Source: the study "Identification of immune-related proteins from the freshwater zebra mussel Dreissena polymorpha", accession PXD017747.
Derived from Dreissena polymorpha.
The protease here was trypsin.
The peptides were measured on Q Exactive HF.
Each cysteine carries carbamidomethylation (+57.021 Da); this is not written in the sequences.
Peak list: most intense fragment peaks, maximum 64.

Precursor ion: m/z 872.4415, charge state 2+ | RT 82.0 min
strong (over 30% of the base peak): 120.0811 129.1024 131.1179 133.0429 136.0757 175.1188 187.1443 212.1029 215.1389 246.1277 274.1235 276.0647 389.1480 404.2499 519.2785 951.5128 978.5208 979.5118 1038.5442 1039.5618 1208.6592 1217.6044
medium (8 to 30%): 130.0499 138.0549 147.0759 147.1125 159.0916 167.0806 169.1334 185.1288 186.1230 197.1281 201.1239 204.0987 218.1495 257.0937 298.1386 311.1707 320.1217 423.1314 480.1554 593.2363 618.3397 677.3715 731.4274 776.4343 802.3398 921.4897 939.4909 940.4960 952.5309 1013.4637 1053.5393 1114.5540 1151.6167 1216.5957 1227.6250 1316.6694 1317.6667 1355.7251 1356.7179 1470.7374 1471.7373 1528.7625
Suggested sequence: LCDFGISGYLVDSVAK
Est. probability: 0.90
PTMs: only the fixed ones | Monoisotopic mass: 1742.8549 Da | Mass error: +7.8 ppm | Intensity explained: 46% | Backbone bonds with an ion: 12 of 15 | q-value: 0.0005 | Source protein: mitogen-activated protein kinase kinase (DPMN_024512, A0A9D4LP16) | Order taken from the database: L1-C2, G8-Y9, S13-V14
Peak assignments: y10 = 1038.5442; immonium F = 120.0811; y1-H2O = 129.1024; immonium Y = 136.0757; b3 = 389.1480; b2 = 274.1235; y12 = 1208.6592; y4 = 404.2499; y9 = 951.5128; y5 = 519.2785; a2 = 246.1277; immonium C(cam) = 133.0429; y1 = 147.1125; y6 = 618.3397; y11 = 1151.6167; y2 = 218.1495; y7 = 731.4274; CDFG internal = 480.1554; y2-NH3 = 201.1239; CDF internal = 423.1314; DFG internal = 320.1217; y13 isotope = 1356.7179; b5 = 593.2363; y13 = 1355.7251; y14 = 1470.7374